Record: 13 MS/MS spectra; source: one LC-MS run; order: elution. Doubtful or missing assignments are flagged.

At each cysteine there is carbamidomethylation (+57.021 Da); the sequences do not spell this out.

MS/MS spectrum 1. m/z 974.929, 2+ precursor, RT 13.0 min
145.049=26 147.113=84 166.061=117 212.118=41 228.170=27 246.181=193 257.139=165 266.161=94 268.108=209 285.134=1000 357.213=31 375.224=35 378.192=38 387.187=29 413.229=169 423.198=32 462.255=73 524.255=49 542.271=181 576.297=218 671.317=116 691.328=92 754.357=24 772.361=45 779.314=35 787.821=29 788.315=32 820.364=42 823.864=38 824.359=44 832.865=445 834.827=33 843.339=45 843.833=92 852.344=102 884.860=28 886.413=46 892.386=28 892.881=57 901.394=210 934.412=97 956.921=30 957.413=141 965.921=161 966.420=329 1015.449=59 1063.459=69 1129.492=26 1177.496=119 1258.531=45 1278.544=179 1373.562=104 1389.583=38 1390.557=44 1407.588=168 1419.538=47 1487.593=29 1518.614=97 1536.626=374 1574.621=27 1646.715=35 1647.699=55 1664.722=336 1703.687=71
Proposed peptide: FHKEETNENEDNSEVK
How sure: 99%
Other possibilities: none found
Elemental formula: C80H121N23O34; Backbone bonds with an ion: 15 of 15; Protein match: Phosphoglycerate kinase (GL50803_0090872, A8BGV6); Protein's organism: Giardia intestinalis
Fragment annotation: y1 (147.113), y2 (246.181), y3 (375.224), y4 (462.255), y5 (576.297), y6 (691.328), y7 (820.364), y8 (934.412), y9 (1063.459), y10 (1177.496), y11 (1278.544), y12 (1407.588), y13 (1536.626), y14 (1664.722), y14²⁺ (832.865), y15²⁺ (901.394), b2 (285.134), b3 (413.229), b4 (542.271), b5 (671.317), b6 (772.361), b7 (886.413), b8 (1015.449), b9 (1129.492), b10 (1258.531), b11 (1373.562), b12 (1487.593), b13 (1574.621), b13²⁺ (787.821), b14 (1703.687), b14²⁺ (852.344), y2-H2O (228.170), y3-H2O (357.213), y12-H2O (1389.583), y12-NH3 (1390.557), y13-H2O (1518.614), y14-H2O (1646.715), y14-NH3 (1647.699), y14-H2O²⁺ (823.864), y14-NH3²⁺ (824.359), y15-H2O²⁺ (892.386), b6-H2O (754.357), b13-NH3²⁺ (779.314), b14-H2O²⁺ (843.339), b14-NH3²⁺ (843.833), a2 (257.139), prec-H2O²⁺ (965.921), prec-NH3²⁺ (966.420), int HK (266.161), int KEE (387.187), y15-H2O²⁺+i (892.881)

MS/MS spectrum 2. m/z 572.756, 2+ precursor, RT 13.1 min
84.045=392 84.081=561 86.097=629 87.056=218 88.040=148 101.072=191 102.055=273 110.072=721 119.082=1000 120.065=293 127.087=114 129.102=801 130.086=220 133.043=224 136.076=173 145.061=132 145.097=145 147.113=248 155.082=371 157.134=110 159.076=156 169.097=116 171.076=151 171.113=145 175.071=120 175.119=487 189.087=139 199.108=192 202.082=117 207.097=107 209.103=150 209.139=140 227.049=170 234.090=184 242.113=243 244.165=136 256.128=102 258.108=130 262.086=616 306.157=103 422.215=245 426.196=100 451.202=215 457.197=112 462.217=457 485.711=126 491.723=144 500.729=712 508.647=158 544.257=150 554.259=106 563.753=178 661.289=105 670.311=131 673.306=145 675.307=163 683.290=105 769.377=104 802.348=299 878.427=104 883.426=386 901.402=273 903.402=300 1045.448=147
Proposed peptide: GSPTEETHMR
How sure: 99%
Other possibilities: none found
Elemental formula: C45H73N15O18S; Backbone bonds with an ion: 7 of 9; Protein match: Kinase, NEK (GL50803_0017216, A0A644F5E8); Protein's organism: Giardia intestinalis
Fragment annotation: y1 (175.119), y2 (306.157), y4 (544.257), y5 (673.306), y6 (802.348), y7 (903.402), y8²⁺ (500.729), b2 (145.061), b3 (242.113), y3-NH3 (426.196), y8-H2O²⁺ (491.723), prec-H2O²⁺ (563.753), immonium E-H2O (84.045), immonium E (102.055), immonium H (110.072)

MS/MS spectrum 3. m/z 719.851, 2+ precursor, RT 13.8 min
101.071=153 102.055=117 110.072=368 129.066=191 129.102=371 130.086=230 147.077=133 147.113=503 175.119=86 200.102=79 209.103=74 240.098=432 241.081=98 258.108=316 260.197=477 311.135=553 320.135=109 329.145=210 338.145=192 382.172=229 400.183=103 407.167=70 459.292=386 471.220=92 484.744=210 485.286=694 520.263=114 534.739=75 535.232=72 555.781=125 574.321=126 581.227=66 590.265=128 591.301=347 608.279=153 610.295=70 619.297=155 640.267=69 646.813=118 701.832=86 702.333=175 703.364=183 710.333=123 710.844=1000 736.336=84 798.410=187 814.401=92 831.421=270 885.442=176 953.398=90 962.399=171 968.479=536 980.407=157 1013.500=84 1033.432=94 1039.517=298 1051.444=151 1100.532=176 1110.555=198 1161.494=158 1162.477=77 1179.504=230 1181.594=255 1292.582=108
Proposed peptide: EQAAAHQEDAQLK
How sure: 99%
Other possibilities: none found
Elemental formula: C59H95N19O23; Backbone bonds with an ion: 11 of 12; Protein match: Axoneme-associated protein GASP-180 (GL50803_0013475, A0A644F9I4); Protein's organism: Giardia intestinalis
Fragment annotation: y1 (147.113), y2 (260.197), y4 (459.292), y5 (574.321), y6 (703.364), y7 (831.421), y8 (968.479), y8²⁺ (484.744), y9 (1039.517), y9²⁺ (520.263), y10 (1110.555), y10²⁺ (555.781), y11 (1181.594), y11²⁺ (591.301), b2 (258.108), b3 (329.145), b4 (400.183), b5 (471.220), b6 (608.279), b7 (736.336), b9 (980.407), b10 (1051.444), b11 (1179.504), b12 (1292.582), y1-H2O (129.102), y1-NH3 (130.086), y7-NH3 (814.401), y12-NH3²⁺ (646.813), b2-H2O (240.098), b2-NH3 (241.081), b3-H2O (311.135), b4-H2O (382.172), b9-H2O (962.399), b10-H2O (1033.432), b11-H2O (1161.494), b11-NH3 (1162.477), a1 (102.055), prec-H2O²⁺ (710.844), int QA (200.102), int AH (209.103), immonium Q (101.071), immonium H (110.072)

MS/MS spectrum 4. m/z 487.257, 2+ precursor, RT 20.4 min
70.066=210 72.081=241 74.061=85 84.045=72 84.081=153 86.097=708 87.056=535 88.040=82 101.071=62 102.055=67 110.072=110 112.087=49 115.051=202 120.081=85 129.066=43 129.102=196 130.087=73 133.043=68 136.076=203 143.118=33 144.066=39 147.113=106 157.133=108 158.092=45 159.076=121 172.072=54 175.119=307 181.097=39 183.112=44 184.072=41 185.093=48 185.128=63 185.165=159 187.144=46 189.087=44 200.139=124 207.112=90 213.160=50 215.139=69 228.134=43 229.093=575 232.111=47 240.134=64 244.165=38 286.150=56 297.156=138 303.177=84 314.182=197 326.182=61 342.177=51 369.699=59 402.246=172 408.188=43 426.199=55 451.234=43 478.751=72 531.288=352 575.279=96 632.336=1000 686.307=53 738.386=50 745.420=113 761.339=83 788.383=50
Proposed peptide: GGNITEVQR
How sure: 99%
Other possibilities: none found
Elemental formula: C39H68N14O15; Backbone bonds with an ion: 7 of 8; Protein match: Ankyrin repeat protein 1 (GL50803_0017053, A8BNS7); Protein's organism: Giardia intestinalis
Fragment annotation: y1 (175.119), y2 (303.177), y3 (402.246), y4 (531.288), y5 (632.336), y6 (745.420), b2 (115.051), b3 (229.093), b4 (342.177), y1-NH3 (158.092), y2-NH3 (286.150), b5-NH3 (426.199), a2 (87.056), a4 (314.182), int GN (172.072), int IT-CO (187.144), int NI-CO (200.139), int IT (215.139), int NI (228.134), immonium V (72.081), immonium T (74.061), immonium E-H2O (84.045), immonium L/I (86.097), immonium Q (101.071), immonium E (102.055), immonium R-NH3 (112.087)

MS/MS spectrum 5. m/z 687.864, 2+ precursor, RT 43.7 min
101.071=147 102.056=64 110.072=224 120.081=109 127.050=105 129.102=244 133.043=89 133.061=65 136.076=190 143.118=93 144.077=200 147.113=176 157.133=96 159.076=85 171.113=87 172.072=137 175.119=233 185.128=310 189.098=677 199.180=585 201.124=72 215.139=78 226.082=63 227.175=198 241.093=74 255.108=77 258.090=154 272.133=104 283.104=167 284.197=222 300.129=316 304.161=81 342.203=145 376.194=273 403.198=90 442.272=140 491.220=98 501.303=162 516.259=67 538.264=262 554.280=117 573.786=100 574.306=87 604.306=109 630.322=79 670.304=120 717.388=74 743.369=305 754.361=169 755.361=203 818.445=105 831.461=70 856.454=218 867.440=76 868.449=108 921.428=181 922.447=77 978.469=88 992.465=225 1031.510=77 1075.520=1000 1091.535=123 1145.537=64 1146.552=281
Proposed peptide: IAVVASTVTNDER
How sure: 90%
Other possibilities: none found
Elemental formula: C57H99N17O22; Backbone bonds with an ion: 6 of 12; Protein match: Ribosomal protein L18 (GL50803_0011950, A8B4T7); Protein's organism: Giardia intestinalis
Fragment annotation: y1 (175.119), y2 (304.161), y8 (921.428), y9 (992.465), y10 (1091.535), b2 (185.128), b3 (284.197), a2 (157.133), immonium E (102.056)
Likely interfering peptide: IIDYLAEHQNR, charge 2, m/z 686.35; its peaks: b2 (227.175), b3 (342.203), y4 (554.280), y6 (754.361), y7 (867.440), y9 (1145.537)

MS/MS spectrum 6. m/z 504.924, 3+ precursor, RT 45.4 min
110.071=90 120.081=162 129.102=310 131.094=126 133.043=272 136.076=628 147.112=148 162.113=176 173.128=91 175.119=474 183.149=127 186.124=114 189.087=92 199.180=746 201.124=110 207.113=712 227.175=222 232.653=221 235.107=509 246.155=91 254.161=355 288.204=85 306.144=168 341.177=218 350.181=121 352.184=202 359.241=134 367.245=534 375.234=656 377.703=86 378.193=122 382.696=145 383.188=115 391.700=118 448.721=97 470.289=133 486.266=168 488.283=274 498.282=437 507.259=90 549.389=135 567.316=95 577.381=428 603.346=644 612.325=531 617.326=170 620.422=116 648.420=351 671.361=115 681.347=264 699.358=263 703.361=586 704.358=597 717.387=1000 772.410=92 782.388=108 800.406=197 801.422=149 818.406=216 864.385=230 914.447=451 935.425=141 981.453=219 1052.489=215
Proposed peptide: LIAYAYDPDESKK
How sure: 90%
Other possibilities: none found
Elemental formula: C69H105N15O23; Backbone bonds with an ion: 5 of 12; Protein match: Uncharacterized protein (GL50803_0017255, A8BAD0); Protein's organism: Giardia intestinalis
Fragment annotation: y1 (147.112), y6 (703.361), y6²⁺ (352.184), y8 (981.453), y9 (1052.489), b2 (227.175), y1-H2O (129.102), a2 (199.180), immonium Y (136.076)

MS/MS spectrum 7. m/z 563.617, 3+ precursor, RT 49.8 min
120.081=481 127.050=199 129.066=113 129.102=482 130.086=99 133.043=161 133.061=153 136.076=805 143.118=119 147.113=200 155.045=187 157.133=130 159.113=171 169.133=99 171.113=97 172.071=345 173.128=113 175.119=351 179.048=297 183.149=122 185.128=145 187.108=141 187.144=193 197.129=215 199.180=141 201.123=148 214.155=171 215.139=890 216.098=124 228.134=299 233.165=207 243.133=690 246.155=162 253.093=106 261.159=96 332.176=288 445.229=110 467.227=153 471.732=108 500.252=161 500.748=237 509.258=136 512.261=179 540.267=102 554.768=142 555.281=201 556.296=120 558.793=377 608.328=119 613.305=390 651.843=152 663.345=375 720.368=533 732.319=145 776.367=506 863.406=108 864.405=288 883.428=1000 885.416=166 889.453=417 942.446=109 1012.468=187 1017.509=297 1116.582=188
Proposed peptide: GNTNSVVQLYTHEAR
How sure: 99%
Other possibilities: none found
Elemental formula: C71H113N23O25; Backbone bonds with an ion: 11 of 14; Protein match: Kinase, NEK (GL50803_0017231, A8BLD9); Protein's organism: Giardia intestinalis
Fragment annotation: y1 (175.119), y2 (246.155), y4 (512.261), y5 (613.305), y6 (776.367), y7 (889.453), y7²⁺ (445.229), y8 (1017.509), y8²⁺ (509.258), y9 (1116.582), y9²⁺ (558.793), y10²⁺ (608.328), y11²⁺ (651.843), b2 (172.071), y8-H2O²⁺ (500.252), y8-NH3²⁺ (500.748), b2-NH3 (155.045), immonium Y (136.076)

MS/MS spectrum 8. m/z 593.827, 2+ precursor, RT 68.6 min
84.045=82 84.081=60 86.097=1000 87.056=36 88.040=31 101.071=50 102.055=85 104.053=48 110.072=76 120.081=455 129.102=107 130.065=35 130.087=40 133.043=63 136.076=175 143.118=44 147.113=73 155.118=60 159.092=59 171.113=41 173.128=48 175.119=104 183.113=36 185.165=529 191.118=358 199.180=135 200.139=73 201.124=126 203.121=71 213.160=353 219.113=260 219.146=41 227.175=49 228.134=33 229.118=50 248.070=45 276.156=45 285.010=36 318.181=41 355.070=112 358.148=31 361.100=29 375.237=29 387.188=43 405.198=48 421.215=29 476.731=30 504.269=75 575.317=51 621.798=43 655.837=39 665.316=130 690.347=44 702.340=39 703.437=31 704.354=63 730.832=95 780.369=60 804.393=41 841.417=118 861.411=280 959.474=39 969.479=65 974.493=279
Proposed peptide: VLIGNWVEEK
How sure: 99%
Other possibilities: none found
Elemental formula: C55H87N13O16; Backbone bonds with an ion: 8 of 9; Protein match: Uncharacterized protein (GL50803_0014583, A0A644F4F4); Protein's organism: Giardia intestinalis
Fragment annotation: y1 (147.113), y2 (276.156), y3 (405.198), y4 (504.269), y5 (690.347), y6 (804.393), y7 (861.411), y8 (974.493), b2 (213.160), y1-H2O (129.102), y1-NH3 (130.087), y3-H2O (387.188), a2 (185.165), int IG-CO (143.118), int IG (171.113), int LI-CO (199.180), int VE-CO (201.124), int LI (227.175), int VE (229.118), int GNW (358.148), immonium E-H2O (84.045), immonium K-NH3 (84.081), immonium L/I (86.097), immonium N (87.056), immonium E (102.055), immonium W (159.092)

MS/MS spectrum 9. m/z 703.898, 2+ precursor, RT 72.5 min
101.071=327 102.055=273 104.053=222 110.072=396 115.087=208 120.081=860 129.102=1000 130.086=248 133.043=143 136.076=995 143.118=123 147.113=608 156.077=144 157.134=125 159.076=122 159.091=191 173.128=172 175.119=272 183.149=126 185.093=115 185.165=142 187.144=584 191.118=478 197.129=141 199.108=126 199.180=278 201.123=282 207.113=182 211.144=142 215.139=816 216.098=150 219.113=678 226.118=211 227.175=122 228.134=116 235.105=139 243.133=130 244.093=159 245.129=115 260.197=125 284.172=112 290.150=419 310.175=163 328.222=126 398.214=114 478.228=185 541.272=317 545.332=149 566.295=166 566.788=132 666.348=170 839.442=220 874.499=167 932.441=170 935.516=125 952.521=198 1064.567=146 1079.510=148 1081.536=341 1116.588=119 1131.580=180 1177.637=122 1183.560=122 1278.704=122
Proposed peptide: KTIEQALIEAYK
How sure: 50%
Other possibilities: KTIEQAIIEAYK (prob. 50%)
Fragment annotation (best match): y1 (147.113), y2 (310.175), y8 (935.516), y9 (1064.567), y10 (1177.637), y11 (1278.704), y1-H2O (129.102), y1-NH3 (130.086), immonium Q (101.071), immonium E (102.055), immonium Y (136.076)
Likely interfering peptide: AFAYLDNVLNHK, charge 2, m/z 702.87; its peaks: b2 (219.113), y2 (284.172), b3 (290.150), y3 (398.214), b5 (566.295), y8 (952.521)

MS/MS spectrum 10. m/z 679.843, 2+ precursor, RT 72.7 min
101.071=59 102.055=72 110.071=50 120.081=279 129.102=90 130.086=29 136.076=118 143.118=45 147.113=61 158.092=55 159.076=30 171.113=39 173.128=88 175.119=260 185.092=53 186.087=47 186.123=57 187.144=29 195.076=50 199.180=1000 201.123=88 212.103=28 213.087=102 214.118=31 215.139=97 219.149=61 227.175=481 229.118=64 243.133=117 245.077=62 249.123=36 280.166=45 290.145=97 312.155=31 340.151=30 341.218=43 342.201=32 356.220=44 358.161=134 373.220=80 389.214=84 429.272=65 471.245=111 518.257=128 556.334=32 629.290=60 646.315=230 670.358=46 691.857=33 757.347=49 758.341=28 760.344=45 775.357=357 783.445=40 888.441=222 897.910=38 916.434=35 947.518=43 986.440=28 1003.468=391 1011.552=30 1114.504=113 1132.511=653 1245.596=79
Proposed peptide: LLEDLEQEVDR
How sure: 99%
Other possibilities: none found
Elemental formula: C57H95N15O23; Backbone bonds with an ion: 10 of 10; Protein match: Uncharacterized protein (GL50803_0017037, A8BQI8); Protein's organism: Giardia intestinalis
Fragment annotation: y1 (175.119), y2 (290.145), y3 (389.214), y4 (518.257), y5 (646.315), y6 (775.357), y7 (888.441), y8 (1003.468), y9 (1132.511), y10 (1245.596), b2 (227.175), b3 (356.220), b4 (471.245), y1-NH3 (158.092), y5-NH3 (629.290), y6-H2O (757.347), y8-NH3 (986.440), y9-H2O (1114.504), a2 (199.180), int DL-CO (201.123), int LE-CO (215.139), int DL (229.118), int LE (243.133), int ED (245.077), int LED-H2O (340.151), int LED (358.161), immonium Q (101.071), immonium E (102.055)

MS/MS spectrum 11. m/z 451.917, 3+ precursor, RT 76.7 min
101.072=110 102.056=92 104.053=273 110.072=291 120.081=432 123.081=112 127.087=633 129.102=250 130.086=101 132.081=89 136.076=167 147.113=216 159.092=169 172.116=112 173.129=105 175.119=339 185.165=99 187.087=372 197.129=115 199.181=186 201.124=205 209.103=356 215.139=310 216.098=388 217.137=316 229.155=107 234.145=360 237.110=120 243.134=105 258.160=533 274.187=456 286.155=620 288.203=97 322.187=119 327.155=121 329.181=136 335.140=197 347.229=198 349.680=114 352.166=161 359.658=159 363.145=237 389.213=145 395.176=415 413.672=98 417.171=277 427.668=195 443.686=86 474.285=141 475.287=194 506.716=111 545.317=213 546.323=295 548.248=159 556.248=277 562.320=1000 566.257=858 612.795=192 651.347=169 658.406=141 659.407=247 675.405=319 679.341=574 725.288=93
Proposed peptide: HALEDLISQISK
How sure: 99%
Other possibilities: none found
Elemental formula: C59H100N16O20; Backbone bonds with an ion: 9 of 11; Protein match: BRO1-like domain-containing protein (GL50803_00103709, A8B3S4); Protein's organism: Giardia intestinalis
Fragment annotation: y1 (147.113), y2 (234.145), y3 (347.229), y4 (475.287), y5 (562.320), y6 (675.405), b2 (209.103), b3 (322.187), b5 (566.257), b6 (679.341), y1-H2O (129.102), y1-NH3 (130.086), b5-H2O (548.248), a6 (651.347), int ISQ (329.181), immonium Q (101.072), immonium E (102.056), immonium H (110.072)

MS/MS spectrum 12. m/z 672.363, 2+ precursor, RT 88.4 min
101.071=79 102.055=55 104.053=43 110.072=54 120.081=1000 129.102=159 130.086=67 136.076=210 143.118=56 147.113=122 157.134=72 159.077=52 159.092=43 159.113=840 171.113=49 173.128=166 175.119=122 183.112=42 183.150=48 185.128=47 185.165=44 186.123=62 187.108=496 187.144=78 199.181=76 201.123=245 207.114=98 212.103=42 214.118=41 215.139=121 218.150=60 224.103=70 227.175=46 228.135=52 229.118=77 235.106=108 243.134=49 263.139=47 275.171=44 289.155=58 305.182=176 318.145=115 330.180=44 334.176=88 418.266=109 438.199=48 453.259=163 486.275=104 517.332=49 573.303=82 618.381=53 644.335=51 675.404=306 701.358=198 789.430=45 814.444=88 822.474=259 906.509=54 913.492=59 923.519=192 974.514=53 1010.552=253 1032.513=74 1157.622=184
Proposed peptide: SVFSTFGTVLSAK
How sure: 99%
Other possibilities: none found
Elemental formula: C62H98N14O19; Backbone bonds with an ion: 11 of 12; Protein match: Polyadenylate-binding protein (GL50803_005942, A8BKJ8); Protein's organism: Giardia intestinalis
Fragment annotation: y1 (147.113), y2 (218.150), y3 (305.182), y4 (418.266), y5 (517.332), y6 (618.381), y7 (675.404), y8 (822.474), y9 (923.519), y10 (1010.552), y11 (1157.622), b2 (187.108), b3 (334.176), y1-H2O (129.102), y1-NH3 (130.086), y2-NH3 (201.123), y9-H2O²⁺ (453.259), a2 (159.113), int GT (159.077), int FS-CO (207.114), int FS (235.106), immonium F (120.081)

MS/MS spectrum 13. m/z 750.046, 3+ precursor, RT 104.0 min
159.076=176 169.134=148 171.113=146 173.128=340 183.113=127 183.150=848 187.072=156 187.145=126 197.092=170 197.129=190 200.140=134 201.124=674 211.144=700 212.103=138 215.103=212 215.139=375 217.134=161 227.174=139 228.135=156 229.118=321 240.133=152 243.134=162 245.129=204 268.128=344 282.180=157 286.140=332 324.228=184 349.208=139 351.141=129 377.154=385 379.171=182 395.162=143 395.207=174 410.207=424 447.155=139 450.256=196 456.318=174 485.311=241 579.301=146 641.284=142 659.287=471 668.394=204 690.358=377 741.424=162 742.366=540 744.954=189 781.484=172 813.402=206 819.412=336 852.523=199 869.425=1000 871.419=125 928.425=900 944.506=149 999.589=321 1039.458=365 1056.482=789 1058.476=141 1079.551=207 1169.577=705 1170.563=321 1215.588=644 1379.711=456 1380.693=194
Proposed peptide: VTVEDDPLPLLQDAYETTTK
How sure: 99%
Other possibilities: none found
Elemental formula: C99H158N22O37; Backbone bonds with an ion: 11 of 19; Protein match: Uncharacterized protein (GL50803_0087039, A8BWL4); Protein's organism: Giardia intestinalis
Fragment annotation: y3 (349.208), y4 (450.256), y5 (579.301), y6 (742.366), y7 (813.402), y8 (928.425), y9 (1056.482), y10 (1169.577), y12 (1379.711), y12²⁺ (690.358), b2 (201.124), b6 (659.287), b8 (869.425), b10 (1079.551), y9-NH3 (1039.458), b2-H2O (183.113), b3-H2O (282.180), b6-H2O (641.284), a2 (173.128), int DA-CO (159.076), int PL-CO (183.150), int DA (187.072), int PL (211.144), int LL (227.174), int VE (229.118), int LPL (324.228)

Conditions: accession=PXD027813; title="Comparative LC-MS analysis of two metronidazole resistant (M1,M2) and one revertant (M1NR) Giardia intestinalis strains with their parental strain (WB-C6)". Taxon: Giardia lamblia ATCC 50803. Experimental condition: material: trophozoite cells; medium: TYI-S-33; strain: WB-C6; genotype: parental, metronidazole sensitive. The protein sample was treated with trypsin for digestion. Instrument used: Q Exactive Plus. Fragmentation used: HCD.